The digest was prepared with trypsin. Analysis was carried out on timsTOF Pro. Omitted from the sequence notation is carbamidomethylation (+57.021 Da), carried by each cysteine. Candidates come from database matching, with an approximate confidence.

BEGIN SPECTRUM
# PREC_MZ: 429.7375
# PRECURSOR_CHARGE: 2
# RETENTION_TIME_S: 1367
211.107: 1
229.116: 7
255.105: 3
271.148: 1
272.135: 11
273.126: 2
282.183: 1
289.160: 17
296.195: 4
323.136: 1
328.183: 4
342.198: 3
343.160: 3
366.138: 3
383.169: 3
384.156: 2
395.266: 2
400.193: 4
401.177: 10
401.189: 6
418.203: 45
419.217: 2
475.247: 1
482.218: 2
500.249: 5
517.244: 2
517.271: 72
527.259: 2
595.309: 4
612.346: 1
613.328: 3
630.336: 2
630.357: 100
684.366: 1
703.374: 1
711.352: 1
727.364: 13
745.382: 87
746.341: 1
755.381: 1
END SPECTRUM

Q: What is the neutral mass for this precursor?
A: 857.460 Da. Working: subtract the proton mass 1.00728 from the m/z, then multiply by 2.

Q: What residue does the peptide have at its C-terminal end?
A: That is arginine (R).

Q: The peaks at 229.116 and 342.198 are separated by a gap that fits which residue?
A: The residue matching the gap of 113.082 is leucine or isoleucine (L/I), residue mass 113.084.

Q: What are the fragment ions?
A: y2 = 289.160, y3 = 418.203, y4 = 517.271, y5 = 630.357, y6 = 745.382, b2 = 229.116, b3 = 342.198, y2-NH3 = 272.135, y3-H2O = 400.193, y3-NH3 = 401.177, y4-NH3 = 500.249, y5-H2O = 612.346, y5-NH3 = 613.328, y6-H2O = 727.364, b2-H2O = 211.107, internal VEN = 343.160

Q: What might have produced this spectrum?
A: LDLVENR, 99%

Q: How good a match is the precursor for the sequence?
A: Using the theoretical m/z of 429.7376, one obtains an error of -0.3 ppm.

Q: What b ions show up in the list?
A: b2 and b3.

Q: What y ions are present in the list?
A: y2, y3, y4, y5 and y6.